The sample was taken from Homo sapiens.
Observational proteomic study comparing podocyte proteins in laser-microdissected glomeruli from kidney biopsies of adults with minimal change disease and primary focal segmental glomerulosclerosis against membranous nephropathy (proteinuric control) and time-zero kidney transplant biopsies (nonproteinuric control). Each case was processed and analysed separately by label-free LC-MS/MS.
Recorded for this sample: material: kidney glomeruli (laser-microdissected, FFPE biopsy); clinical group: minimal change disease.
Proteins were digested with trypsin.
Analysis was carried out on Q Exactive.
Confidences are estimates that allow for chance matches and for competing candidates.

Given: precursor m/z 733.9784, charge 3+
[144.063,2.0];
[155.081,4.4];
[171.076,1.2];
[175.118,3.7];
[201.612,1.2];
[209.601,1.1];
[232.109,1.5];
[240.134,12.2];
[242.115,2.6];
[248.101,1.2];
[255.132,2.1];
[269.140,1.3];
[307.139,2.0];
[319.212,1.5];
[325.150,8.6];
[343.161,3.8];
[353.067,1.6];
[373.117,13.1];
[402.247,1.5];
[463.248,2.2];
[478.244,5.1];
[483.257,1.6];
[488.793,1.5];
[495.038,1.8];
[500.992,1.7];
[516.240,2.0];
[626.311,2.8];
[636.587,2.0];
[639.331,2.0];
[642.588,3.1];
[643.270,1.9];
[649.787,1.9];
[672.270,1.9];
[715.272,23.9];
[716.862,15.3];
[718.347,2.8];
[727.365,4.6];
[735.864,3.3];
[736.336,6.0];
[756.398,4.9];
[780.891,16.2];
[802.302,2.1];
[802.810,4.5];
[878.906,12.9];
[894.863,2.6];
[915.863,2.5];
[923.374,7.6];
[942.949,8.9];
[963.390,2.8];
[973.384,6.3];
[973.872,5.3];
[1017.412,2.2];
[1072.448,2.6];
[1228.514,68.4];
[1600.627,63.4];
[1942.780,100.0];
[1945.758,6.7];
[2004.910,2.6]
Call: GTVPGSTPC[Carbamidomethyl]DPNSGSC[Carbamidomethyl]YC[Carbamidomethyl]KR - 99%
Mods: carbamidomethylation on C9, carbamidomethylation on C16 and carbamidomethylation on C18 | Formula: C87H138N28O33S3 | Share of listed intensity explained: 62% | Bonds covered: 10 of 19 | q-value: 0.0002 | Species: Homo sapiens | Observed mass: 2198.913 Da | Order not shown by the fragments: G1-V3, S6-T7, P8-C9, P11-N12, S13-C16, C18-K19
Labelled peaks:
y1: 175.118
y3: 463.248
y4: 626.311
y8: 1017.412
y10: 1228.514
y11²⁺: 672.270
y13: 1600.627
y15²⁺: 894.863
y16²⁺: 923.374
y17: 1942.780
y17-NH3²⁺: 963.390
b3-H2O: 240.134
int. PG: 155.081
int. PGS: 242.115
int. PGST: 343.161
int. PC[Carbamidomethyl]D: 373.117